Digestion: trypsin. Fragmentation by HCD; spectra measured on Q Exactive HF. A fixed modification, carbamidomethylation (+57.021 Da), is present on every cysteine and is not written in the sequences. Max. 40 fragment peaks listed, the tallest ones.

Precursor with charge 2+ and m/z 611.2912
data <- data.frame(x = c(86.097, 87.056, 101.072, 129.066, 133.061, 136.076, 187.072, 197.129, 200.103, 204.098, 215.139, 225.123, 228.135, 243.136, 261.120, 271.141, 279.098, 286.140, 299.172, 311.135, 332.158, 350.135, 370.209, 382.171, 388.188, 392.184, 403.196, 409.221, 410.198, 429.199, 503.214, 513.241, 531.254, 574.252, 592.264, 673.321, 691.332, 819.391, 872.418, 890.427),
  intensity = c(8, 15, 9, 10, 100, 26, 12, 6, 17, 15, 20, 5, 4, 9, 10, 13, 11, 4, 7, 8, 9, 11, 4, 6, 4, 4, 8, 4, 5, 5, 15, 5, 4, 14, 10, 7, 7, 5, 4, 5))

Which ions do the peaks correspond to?
imm(L/I)	86.097
imm(N)	87.056
imm(Q)	101.072
int AG	129.066
y1	133.061
imm(Y)	136.076
y2-NH3	187.072
int QA	200.103
y2	204.098
a2	215.139
b2-H2O	225.123
int VQ	228.135
b2	243.136
y3	261.120
int QAA	271.141
int YD	279.098
int DAV	286.140
int AVQ	299.172
y4	332.158
int YDA	350.135
int AVQA	370.209
b3-H2O	388.188
int LYD	392.184
y5	403.196
b4-H2O	503.214
y6	531.254
b5-H2O	574.252
b5	592.264
b6-H2O	673.321
b6	691.332
b7	819.391
b8-H2O	872.418
b8	890.427

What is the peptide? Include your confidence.
ELYDAVQAAGAN
Certainty: 0.99

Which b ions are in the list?
b2, b5, b6, b7 and b8.

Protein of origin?
Flavodoxin (PBR_2474, D8DZB4), residues 101 to 112.

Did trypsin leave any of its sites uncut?
No.

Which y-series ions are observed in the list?
y1, y2, y3, y4, y5 and y6.